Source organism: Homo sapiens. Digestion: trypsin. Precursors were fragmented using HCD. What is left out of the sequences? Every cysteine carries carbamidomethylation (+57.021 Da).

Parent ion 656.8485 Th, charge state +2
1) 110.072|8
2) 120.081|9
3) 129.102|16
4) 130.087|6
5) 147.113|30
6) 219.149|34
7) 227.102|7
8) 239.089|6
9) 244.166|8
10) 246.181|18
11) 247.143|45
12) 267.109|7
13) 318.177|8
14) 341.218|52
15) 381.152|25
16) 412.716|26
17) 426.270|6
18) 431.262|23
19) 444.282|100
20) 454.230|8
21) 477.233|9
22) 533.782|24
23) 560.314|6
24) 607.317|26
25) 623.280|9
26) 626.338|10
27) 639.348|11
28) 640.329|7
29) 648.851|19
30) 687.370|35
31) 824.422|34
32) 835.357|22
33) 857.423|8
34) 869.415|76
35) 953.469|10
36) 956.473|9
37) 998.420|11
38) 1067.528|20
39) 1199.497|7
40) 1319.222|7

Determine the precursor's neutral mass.
1311.682 Da, i.e. (m/z − 1.00728) × 2.

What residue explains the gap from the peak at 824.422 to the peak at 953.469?
That is a gap of 129.047, so it matches glutamate (E) (residue mass 129.043).

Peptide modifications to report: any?
Negative.

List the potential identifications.
VFLEHGADPTVK [very high]

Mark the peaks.
147.113 → y1
246.181 → y2
444.282 → y4
687.370 → y7
824.422 → y8
412.716 → y8++
953.469 → y9
477.233 → y9++
533.782 → y10++
607.317 → y11++
247.143 → b2
626.338 → b5
869.415 → b8
1067.528 → b10
129.102 → y1-H2O
130.087 → y1-NH3
426.270 → y4-H2O
219.149 → a2
267.109 → internal EH
381.152 → internal HGAD
110.072 → imm H
120.081 → imm F

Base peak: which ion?
The peak at m/z 444.282 belongs to y4, i.e. the last 4 residues (PTVK), charge 1+.

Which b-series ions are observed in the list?
b2, b5, b8 and b10.

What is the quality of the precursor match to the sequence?
Theoretical m/z = 656.8484, thus error = +0.1 ppm.

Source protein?
Ankyrin repeat and SOCS box protein 7 (ASB7, Q9H672), residues 65 to 76.